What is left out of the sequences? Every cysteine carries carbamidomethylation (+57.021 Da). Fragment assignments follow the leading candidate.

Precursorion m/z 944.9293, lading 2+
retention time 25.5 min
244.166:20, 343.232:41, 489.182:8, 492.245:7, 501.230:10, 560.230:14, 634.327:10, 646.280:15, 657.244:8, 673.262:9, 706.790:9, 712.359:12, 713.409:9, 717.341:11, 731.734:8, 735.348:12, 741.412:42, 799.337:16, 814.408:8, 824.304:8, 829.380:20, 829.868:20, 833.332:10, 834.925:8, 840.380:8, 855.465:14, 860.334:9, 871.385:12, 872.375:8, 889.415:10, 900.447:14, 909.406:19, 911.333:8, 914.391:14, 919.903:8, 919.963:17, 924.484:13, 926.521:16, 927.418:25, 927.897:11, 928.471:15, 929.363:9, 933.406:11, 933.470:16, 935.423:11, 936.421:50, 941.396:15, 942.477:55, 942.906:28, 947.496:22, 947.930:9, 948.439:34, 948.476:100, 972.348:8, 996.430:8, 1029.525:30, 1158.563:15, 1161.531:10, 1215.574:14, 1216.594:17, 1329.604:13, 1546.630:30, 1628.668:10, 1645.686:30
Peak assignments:
244.166 → y2+
343.232 → y3+
741.412 → y7+
855.465 → y8+
942.477 → y9+
1029.525 → y10+
1158.563 → y11+
1215.574 → y12+
1329.604 → y13+
560.230 → b5+
860.334 → b8+
1546.630 → b15+
1645.686 → b16+
924.484 → y9-H2O+
657.244 → b6-NH3+
929.363 → b9-H2O+
1628.668 → b16-NH3+
936.421 → precursor-NH3++
Proposed sequence: TENNTNGESSNPSDVVPK (very high)
Mods: none; Molecular formula: C75H121N23O34; Monoisotopic mass: 1887.8446 Da; Precursor error: -0.3 ppm; Explained intensity: 38%; Measured neutral mass: 1887.844 Da; Order not fixed by the main ion series: T1-T5, P12-V15, P17-K18

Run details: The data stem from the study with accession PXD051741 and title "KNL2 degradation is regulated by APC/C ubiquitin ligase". The sample material stems from Arabidopsis thaliana. GS-tagged KNL2 was affinity-purified on IgG magnetic beads from PSB-D cell extracts, separated by SDS-PAGE, and the gel lanes were sliced and digested in-gel with trypsin. Peptides were run on a C18 nanoLC coupled to a maXis plus UHR-QTOF with DDA and CID. The sample: extract: IgG bead affinity purification, in-gel tryptic digest. Digestion enzyme: trypsin. The instrument was maXis.